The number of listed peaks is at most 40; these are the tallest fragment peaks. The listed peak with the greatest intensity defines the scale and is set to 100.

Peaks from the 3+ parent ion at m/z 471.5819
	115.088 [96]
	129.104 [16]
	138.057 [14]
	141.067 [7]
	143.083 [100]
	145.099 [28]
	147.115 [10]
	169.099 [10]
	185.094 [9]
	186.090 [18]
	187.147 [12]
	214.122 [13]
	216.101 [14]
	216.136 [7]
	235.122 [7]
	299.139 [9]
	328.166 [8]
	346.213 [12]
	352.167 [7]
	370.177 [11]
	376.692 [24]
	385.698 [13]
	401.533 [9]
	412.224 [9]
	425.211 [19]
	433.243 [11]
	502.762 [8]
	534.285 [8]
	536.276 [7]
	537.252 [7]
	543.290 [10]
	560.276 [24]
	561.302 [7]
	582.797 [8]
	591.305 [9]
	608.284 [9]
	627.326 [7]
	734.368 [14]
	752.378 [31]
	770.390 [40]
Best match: AAANTTLPH[+15.9949]SSGAAK, less likely; AAANTTLP[+15.9949]HSSGAAK, less likely
These differ only in where the modification sits.
Fragment annotation for the first candidate:
	115.088 [96] a2+
	129.104 [16] y1-H2O+
	138.057 [14] ?
	141.067 [7] ?
	143.083 [100] b2+
	145.099 [28] y3++
	147.115 [10] y1+
	169.099 [10] ?
	185.094 [9] ?
	186.090 [18] int AN
	187.147 [12] ?
	214.122 [13] b3+
	216.101 [14] int NT
	216.136 [7] ?
	235.122 [7] ?
	299.139 [9] ?
	328.166 [8] b4+
	346.213 [12] y4+
	352.167 [7] ?
	370.177 [11] ?
	376.692 [24] y8-H2O++
	385.698 [13] y8++
	401.533 [9] ?
	412.224 [9] ?
	425.211 [19] ?
	433.243 [11] y5+
	502.762 [8] ?
	534.285 [8] y11-H2O++
	536.276 [7] ?
	537.252 [7] ?
	543.290 [10] y11++
	560.276 [24] ?
	561.302 [7] ?
	582.797 [8] ?
	591.305 [9] y12-H2O++
	608.284 [9] ?
	627.326 [7] ?
	734.368 [14] ?
	752.378 [31] y8-H2O+
	770.390 [40] y8+

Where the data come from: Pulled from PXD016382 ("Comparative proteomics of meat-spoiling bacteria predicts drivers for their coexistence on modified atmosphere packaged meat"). Experimental condition: material: bacterial cells; medium: meat simulation medium; time: exponential growth phase. Protease for the digest: trypsin. The measurements used Q Exactive HF-X as the mass spectrometer and HCD for fragmentation.